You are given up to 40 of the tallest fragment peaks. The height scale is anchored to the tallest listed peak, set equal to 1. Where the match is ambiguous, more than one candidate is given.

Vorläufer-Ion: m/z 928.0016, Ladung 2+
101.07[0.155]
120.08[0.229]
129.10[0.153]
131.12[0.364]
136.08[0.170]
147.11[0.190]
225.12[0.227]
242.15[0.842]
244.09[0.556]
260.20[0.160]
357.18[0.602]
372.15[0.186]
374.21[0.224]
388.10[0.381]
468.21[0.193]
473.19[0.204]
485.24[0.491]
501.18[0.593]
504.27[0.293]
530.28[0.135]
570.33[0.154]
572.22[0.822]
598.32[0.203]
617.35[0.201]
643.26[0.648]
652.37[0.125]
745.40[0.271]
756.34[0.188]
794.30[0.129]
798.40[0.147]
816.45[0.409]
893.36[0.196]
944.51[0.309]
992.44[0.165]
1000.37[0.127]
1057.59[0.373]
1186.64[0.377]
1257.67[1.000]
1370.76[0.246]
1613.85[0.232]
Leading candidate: LQDQIAELQAQIDELK
Confidence: confident
Mods: none | Elemental formula: C80H135N21O29 | Precursor mass error: +8.2 ppm | Share of listed intensity explained: 61% | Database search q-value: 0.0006 | Precursor neutral mass: 1853.989 Da | Order not fixed by the main ion series: L1-Q2, A10-Q11, D13-E14
What each peak is: 101.07 [immonium Q], 129.10 [y1-H2O], 147.11 [y1], 225.12 [b2-NH3], 242.15 [b2], 244.09 [internal-QD], 260.20 [y2], 357.18 [b3], 372.15 [internal-QDQ], 468.21 [b4-NH3], 485.24 [b4], 504.27 [y4], 570.33 [a5], 598.32 [b5], 617.35 [y5], 798.40 [b7], 816.45 [y7], 944.51 [y8], 1057.59 [y9], 1186.64 [y10], 1257.67 [y11], 1370.76 [y12], 1613.85 [y14]

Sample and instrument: Species: Homo sapiens. Recorded for this sample: strain: SK-MEL-103; material: cells; treatment: bait: FLAG-S-NRAS Q61R; extract: tandem affinity purification (anti-FLAG then S-protein). The digest was prepared with trypsin. For these measurements the instrument was Q Exactive and fragmentation was done by HCD.